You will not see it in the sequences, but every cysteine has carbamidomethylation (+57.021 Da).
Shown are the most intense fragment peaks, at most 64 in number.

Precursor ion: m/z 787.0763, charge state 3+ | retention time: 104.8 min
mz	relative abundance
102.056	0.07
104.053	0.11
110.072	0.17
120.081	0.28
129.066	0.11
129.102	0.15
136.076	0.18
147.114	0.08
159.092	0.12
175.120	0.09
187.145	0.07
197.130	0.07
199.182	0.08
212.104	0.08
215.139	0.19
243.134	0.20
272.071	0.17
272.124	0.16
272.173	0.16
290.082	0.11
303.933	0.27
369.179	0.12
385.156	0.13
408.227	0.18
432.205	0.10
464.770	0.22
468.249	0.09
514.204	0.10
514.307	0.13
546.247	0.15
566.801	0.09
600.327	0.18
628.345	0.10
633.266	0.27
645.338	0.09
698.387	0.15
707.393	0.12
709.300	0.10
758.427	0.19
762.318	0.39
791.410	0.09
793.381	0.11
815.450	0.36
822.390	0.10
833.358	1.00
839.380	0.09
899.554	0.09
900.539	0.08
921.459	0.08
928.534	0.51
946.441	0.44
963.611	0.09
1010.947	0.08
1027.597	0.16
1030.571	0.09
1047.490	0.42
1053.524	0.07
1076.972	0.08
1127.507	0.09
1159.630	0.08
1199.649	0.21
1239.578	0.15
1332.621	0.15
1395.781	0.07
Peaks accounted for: 102.056 = imm E | 104.053 = imm M | 175.120 = y1 | 187.145 = LT-CO internal | 197.130 = LT-H2O internal | 215.139 = LT internal | 272.124 = VGD internal | 272.173 = y2 | 408.227 = b7²⁺ | 432.205 = y3 | 464.770 = b8²⁺ | 514.307 = b9²⁺ | 546.247 = y4 | 600.327 = b11²⁺ | 645.338 = b5 | 698.387 = b13-H2O²⁺ | 707.393 = b13²⁺ | 758.427 = b6 | 762.318 = y6 | 815.450 = b7 | 833.358 = y7 | 900.539 = a8 | 928.534 = b8 | 946.441 = y8 | 1027.597 = b9 | 1047.490 = y9 | 1199.649 = b11 | 1332.621 = y12 | 1395.781 = b13-H2O
Suggested sequence: M[Oxidation]REVLLGIVGDLTIAESNCPR
ID confidence: confident
Mods: oxidation on M1
Molecular formula: C99H171N29O33S2
Calculated monoisotopic mass: 2358.2036 Da
Share of listed intensity explained: 59%
Backbone bonds with an ion: 14 of 20
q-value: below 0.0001
From protein: Collagen alpha-3(VI) chain (Col6a3, E9PWQ3)
Taxon: Mus musculus
Neutral mass: 2358.207 Da

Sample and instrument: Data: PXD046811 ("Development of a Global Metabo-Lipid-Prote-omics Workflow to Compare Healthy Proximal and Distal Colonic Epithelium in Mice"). The analysed material came from Mus musculus. Sample conditions: genotype: wild type; health: healthy. Peptides were generated by digestion with trypsin. Acquisition: HCD on Q Exactive HF-X.